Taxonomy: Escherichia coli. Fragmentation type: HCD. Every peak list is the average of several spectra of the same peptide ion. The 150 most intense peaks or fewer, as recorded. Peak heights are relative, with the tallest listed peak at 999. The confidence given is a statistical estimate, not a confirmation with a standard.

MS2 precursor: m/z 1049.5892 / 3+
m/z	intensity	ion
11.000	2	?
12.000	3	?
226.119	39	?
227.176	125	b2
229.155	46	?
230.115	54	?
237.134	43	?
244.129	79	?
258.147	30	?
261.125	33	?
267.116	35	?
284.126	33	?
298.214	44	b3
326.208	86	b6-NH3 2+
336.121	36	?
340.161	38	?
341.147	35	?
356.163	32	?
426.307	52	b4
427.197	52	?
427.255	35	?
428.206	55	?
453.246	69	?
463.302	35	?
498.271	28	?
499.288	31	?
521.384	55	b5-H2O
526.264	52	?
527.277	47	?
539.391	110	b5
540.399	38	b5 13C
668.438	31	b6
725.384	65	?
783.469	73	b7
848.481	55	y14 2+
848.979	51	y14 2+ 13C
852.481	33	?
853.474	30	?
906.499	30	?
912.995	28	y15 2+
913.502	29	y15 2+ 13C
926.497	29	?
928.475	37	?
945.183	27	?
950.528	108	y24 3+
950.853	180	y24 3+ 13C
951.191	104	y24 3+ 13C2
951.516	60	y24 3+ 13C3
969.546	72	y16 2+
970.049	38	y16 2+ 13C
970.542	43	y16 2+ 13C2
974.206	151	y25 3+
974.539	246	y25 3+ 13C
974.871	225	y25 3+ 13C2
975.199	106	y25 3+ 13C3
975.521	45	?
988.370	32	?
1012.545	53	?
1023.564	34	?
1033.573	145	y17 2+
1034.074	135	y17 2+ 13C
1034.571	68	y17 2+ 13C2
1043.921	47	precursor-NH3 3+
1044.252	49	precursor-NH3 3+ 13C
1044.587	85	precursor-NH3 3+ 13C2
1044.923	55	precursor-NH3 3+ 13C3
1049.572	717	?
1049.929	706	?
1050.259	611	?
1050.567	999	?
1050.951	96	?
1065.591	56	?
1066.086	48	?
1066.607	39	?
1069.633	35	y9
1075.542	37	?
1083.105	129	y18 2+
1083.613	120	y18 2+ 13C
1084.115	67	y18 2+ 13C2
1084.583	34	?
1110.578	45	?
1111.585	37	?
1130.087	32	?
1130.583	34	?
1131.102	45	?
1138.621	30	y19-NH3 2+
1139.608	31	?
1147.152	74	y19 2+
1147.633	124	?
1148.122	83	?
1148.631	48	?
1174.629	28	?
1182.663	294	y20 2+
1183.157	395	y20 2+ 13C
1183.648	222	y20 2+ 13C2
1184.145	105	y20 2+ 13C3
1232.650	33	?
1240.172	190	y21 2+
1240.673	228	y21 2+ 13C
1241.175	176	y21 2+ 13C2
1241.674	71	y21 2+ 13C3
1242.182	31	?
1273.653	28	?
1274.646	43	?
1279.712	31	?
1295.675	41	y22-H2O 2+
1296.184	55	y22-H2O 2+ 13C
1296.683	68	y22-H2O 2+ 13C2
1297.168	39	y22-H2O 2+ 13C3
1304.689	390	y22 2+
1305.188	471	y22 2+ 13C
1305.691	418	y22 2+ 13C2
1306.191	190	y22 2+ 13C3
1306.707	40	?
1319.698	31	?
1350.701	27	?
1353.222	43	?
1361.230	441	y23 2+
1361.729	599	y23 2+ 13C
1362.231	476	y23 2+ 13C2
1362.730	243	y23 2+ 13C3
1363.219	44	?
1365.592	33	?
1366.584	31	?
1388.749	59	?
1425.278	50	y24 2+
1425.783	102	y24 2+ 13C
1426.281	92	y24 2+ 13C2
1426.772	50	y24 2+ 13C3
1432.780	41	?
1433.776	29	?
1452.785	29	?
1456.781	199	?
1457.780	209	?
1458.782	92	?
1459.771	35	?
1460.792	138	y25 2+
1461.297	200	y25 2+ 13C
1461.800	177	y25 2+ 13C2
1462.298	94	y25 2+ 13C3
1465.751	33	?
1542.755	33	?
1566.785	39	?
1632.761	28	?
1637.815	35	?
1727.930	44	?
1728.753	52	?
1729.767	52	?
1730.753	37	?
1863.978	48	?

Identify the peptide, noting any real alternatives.
LIAKLEDAQVQLENNRLEQELVLLAQR
Estimated probability: 99%